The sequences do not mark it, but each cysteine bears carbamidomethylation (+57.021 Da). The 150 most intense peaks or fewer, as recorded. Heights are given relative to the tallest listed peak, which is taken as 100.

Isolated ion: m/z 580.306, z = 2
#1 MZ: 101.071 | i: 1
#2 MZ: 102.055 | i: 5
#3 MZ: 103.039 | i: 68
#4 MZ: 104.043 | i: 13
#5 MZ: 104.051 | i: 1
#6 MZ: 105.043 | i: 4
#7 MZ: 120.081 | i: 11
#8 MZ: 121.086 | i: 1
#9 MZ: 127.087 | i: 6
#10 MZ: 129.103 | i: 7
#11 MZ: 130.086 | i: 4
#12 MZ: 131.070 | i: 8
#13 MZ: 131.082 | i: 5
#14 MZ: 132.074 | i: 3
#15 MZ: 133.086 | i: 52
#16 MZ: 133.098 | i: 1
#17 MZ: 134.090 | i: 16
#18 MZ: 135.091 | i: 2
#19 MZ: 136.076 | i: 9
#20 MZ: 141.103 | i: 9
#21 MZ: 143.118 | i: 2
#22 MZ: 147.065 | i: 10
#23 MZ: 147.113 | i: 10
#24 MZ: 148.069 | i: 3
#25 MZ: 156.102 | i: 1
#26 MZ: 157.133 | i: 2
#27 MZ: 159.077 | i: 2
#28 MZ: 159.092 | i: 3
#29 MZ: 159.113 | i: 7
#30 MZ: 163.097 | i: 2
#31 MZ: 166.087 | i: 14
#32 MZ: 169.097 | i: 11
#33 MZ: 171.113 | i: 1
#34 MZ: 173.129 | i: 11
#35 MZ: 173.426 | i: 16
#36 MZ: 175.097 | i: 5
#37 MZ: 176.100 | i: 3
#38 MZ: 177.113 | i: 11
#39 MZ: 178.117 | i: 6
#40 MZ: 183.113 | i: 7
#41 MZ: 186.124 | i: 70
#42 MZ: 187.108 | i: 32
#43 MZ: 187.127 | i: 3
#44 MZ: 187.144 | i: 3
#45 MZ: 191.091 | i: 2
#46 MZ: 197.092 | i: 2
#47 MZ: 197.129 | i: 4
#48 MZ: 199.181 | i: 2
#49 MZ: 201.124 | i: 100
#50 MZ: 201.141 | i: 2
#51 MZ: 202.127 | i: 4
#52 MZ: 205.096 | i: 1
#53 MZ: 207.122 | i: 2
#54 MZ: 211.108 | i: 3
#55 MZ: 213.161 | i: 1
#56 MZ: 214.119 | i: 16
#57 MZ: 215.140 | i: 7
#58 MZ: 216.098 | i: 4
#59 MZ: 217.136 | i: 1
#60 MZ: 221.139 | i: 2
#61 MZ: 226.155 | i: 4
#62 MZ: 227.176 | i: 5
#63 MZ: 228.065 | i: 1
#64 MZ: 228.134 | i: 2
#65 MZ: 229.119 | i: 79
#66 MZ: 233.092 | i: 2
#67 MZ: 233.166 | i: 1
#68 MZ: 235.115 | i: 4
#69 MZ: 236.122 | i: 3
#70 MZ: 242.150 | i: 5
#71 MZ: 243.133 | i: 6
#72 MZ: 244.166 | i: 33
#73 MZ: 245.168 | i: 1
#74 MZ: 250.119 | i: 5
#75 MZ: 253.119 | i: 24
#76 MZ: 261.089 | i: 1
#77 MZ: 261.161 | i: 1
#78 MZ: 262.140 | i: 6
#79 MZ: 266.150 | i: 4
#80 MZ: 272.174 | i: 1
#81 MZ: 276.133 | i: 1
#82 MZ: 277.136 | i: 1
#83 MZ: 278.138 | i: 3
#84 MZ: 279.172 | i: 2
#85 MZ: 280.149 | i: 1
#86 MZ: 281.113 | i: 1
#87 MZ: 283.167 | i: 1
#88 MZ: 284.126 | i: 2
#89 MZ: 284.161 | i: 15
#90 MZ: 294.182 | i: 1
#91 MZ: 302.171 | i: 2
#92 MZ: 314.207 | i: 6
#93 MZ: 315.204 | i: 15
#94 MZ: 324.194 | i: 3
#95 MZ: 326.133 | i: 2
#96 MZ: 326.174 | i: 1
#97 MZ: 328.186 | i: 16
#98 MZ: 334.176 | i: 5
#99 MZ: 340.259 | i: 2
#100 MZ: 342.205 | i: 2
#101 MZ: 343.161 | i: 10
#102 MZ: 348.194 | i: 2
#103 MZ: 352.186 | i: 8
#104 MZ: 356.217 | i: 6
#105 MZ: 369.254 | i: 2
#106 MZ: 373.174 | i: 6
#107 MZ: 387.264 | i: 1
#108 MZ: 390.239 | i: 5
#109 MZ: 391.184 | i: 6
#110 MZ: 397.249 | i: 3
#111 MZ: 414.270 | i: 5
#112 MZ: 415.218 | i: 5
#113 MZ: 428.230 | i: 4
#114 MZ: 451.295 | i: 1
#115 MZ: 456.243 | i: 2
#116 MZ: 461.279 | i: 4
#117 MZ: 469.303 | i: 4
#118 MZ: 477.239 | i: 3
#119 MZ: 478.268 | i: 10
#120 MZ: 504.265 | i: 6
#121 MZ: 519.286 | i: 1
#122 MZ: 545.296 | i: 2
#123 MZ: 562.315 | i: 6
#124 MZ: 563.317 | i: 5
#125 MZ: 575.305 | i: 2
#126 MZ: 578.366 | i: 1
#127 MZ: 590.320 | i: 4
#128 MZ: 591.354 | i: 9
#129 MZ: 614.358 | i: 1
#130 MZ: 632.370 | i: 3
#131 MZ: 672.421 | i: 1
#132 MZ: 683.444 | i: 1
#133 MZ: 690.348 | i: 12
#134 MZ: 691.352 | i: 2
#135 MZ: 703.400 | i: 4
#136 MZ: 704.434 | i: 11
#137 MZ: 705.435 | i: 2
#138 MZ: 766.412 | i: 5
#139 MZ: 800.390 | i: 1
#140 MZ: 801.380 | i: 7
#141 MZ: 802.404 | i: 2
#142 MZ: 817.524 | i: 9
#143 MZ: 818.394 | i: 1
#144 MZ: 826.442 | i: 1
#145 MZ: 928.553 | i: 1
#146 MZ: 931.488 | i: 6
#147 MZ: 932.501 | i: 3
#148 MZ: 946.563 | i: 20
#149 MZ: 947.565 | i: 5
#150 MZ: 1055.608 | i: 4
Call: EVLQWLEDK
Estimated probability: 99%
Modifications: none; Chemical formula: C53H82N12O17; Monoisotopic mass: 1158.5921 Da; Cleavages seen: 7 of 8; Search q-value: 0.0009; Observed mass: 1158.597 Da; Order not fixed by the main ion series: E1-V2
Assignments:
147.113	y1
262.140	y2
391.184	y3
504.265	y4
690.348	y5
931.488	y7
229.119	b2
342.205	b3
129.103	y1-H2O
130.086	y1-NH3
373.174	y3-H2O
800.390	y6-H2O
801.380	y6-NH3
211.108	b2-H2O
324.194	b3-H2O
102.055	a1
201.124	a2
314.207	a3
428.230	internal LQW
101.071	Q immonium
159.092	W immonium
202.127	a2 M+1
691.352	y5 M+1

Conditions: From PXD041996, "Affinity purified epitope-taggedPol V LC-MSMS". Derived from Arabidopsis thaliana. Conditions of this sample: strain: T87 cell line; material: cultured cells; genotype: stably expressing 3xFLAG-10xHis-NRPE1 and GFP; extract: anti-FLAG affinity purified Pol V complex; medium: JPL3 medium. Cleaved with trypsin. Fragmentation by HCD; spectra measured on Q Exactive.